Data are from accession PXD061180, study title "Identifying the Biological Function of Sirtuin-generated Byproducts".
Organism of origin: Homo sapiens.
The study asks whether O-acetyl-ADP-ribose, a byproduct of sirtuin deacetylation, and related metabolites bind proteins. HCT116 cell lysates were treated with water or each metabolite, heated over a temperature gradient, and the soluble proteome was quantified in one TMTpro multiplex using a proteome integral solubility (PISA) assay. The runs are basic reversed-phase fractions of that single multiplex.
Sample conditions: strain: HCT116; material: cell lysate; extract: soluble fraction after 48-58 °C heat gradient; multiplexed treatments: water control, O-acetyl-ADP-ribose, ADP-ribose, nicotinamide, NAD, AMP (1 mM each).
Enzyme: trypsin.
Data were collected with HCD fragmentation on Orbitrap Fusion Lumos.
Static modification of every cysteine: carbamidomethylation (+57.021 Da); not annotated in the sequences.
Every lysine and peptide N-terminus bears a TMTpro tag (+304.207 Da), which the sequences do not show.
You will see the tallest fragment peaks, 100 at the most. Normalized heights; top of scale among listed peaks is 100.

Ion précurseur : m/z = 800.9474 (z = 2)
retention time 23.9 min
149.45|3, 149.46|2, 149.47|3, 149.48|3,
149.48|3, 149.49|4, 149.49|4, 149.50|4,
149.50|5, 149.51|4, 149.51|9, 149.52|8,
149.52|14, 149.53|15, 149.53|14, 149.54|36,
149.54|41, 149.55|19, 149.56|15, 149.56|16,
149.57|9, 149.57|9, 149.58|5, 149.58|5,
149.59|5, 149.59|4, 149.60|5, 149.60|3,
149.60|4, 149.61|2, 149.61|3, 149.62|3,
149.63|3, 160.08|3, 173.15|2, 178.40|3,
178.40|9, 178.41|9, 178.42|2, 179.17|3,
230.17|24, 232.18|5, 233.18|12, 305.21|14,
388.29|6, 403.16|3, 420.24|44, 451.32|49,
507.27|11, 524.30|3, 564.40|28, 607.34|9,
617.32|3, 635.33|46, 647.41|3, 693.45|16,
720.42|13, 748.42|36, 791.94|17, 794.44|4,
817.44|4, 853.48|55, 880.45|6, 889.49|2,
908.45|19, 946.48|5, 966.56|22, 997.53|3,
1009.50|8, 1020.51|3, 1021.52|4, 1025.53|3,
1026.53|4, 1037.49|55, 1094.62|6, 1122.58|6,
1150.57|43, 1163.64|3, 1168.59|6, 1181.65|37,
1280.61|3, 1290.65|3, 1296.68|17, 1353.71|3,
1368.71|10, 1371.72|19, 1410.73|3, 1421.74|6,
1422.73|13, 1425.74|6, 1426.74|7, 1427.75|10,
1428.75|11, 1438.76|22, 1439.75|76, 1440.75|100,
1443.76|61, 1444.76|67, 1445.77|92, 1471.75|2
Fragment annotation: b6 (1037.49) | y4 (853.48) | y1 (451.32) | b3 (635.33) | b1 (420.24) | b7 (1150.57) | y7 (1181.65) | b4 (748.42) | y2 (564.40) | y5 (966.56) | b5 (908.45) | prec-H2O(2+) (791.94) | y3 (693.45) | intact tag (305.21) | a4 (720.42) | b2 (507.27) | a3 (607.34) | a6 (1009.50) | a7 (1122.58) | y6 (1094.62) | a5 (880.45) | b3-H2O (617.32) | internal-ICE (403.16) | y7-H2O (1163.64)
Sequence: DSQICELK
Reliability: 99%
Mods: only the fixed ones
Calculated mass: 1599.8787 Da
Intensity explained: 37%
Bonds covered: 7 of 7
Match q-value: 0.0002
Measured neutral mass: 1599.880 Da